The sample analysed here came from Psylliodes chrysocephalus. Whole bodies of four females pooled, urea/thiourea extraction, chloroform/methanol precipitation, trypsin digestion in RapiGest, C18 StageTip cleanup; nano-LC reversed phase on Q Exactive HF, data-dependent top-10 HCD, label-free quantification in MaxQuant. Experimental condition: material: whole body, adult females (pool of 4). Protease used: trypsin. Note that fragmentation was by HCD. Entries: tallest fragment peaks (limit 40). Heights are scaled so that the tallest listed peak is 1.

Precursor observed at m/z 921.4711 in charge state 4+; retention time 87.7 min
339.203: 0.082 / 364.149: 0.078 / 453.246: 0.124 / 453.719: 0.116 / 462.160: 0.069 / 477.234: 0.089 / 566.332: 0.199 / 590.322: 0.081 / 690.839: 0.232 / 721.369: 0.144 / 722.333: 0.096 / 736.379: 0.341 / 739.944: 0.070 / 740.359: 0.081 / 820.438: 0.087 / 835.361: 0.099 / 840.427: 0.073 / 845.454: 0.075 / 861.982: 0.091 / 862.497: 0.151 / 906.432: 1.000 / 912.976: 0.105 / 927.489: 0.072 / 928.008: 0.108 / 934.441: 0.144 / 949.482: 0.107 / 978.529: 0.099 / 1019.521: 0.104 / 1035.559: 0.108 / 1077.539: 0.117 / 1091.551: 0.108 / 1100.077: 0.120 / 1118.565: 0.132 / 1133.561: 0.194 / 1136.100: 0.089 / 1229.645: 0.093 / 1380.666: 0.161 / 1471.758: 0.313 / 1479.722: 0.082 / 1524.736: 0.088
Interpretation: DTFLKPDFTSLDVVTFAGSGIPAGINIPNYDEIR, fairly high, 90%
PTMs: none
Theoretical neutral mass: 3681.8566 Da
Mass error: -0.4 ppm
Explained intensity: 58%
From protein: Dipeptidyl peptidase 3 (PSYICH_LOCUS7963, A0A9P0CVY9)
Residues: 355-388
Organism: Psylliodes chrysocephalus
Precursor neutral mass: 3681.855 Da
What each peak is:
y7 906.432
y7^2 453.719
y8 1019.521
y9 1133.561
y13 1471.758
y13^2 736.379
b3 364.149
b4 477.234
b12 1380.666
b12^2 690.839
b13 1479.722
b15^2 840.427
b17^2 949.482
int GIPA 339.203
int PAGIN 453.246
int PAGINI 566.332